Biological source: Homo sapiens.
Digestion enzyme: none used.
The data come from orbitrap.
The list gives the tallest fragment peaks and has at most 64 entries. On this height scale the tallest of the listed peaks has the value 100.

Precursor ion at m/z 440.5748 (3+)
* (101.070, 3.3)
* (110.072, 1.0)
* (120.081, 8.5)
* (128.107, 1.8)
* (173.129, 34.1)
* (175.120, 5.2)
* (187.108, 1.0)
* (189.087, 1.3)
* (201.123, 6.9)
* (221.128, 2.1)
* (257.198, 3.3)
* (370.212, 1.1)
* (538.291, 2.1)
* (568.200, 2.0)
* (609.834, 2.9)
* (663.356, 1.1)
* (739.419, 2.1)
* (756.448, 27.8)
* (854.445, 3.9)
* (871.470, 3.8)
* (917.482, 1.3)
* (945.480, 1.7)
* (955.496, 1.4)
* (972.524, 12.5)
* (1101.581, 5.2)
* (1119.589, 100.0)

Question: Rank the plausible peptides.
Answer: TVFTDGGPRTLR
Confidence: firm

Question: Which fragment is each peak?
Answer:
mz,ion
120.081,F immonium
173.129,a2
175.120,y1
201.123,b2
370.212,y7-NH3^2+
609.834,y11^2+
739.419,y7-NH3
756.448,y7
854.445,y8-NH3
871.470,y8
955.496,y9-NH3
972.524,y9
1101.581,y10-H2O
1119.589,y10

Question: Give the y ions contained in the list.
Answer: y1, y7, y8, y9, y10 and y11.

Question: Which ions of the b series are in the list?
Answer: b2.

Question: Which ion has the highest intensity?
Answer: m/z 1119.589: y10, the last 10 residues (FTDGGPRTLR), charge 1+.